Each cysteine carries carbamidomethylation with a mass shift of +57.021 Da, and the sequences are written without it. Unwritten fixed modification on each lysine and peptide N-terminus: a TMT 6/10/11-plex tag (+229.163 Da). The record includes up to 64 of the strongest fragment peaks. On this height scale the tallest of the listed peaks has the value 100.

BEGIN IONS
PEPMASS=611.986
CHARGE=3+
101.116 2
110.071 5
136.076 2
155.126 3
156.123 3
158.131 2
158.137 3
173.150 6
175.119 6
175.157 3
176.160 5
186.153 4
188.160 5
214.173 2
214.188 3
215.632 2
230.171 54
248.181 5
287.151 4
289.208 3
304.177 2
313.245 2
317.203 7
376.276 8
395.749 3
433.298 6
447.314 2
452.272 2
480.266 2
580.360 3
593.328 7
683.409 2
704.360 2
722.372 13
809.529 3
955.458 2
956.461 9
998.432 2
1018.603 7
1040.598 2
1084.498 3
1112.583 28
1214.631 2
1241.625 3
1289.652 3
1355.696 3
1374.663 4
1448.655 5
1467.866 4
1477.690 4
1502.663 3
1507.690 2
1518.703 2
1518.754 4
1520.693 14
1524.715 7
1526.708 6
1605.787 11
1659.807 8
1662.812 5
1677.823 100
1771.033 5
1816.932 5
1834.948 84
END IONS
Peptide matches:
1) SYKCDECGK	99%
Mods: only the fixed ones
Monoisotopic mass: 1832.9369 Da
Matched intensity: 27%
Bond coverage: 6 of 8
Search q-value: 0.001
Taxon: Homo sapiens
Order not shown by the fragments: K3-D5
Identified fragments: 230.171: whole tag | 1112.583: b5 | 722.372: y4 | 376.276: y1 | 317.203: b1 | 593.328: y3 | 433.298: y2 | 1241.625: b6 | 809.529: a3 | 289.208: a1 | 480.266: b2 | 704.360: y4-H2O | 136.076: immonium Y | 452.272: a2

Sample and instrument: Sample origin: Homo sapiens. Experimental condition: strain: iPSC line with NKX2-1 GFP and SFTPC tdTomato reporters; material: iPSC-derived alveolar epithelial type 2 cells; genotype: doxycycline-inducible KRAS G12D in AAVS1; extract: whole proteome; tmt mix: doxycycline vs vehicle. The proteins were cleaved with trypsin. Which instrument? Q Exactive HF-X. Fragments with a clear isotope pattern were recalculated as singly charged ions.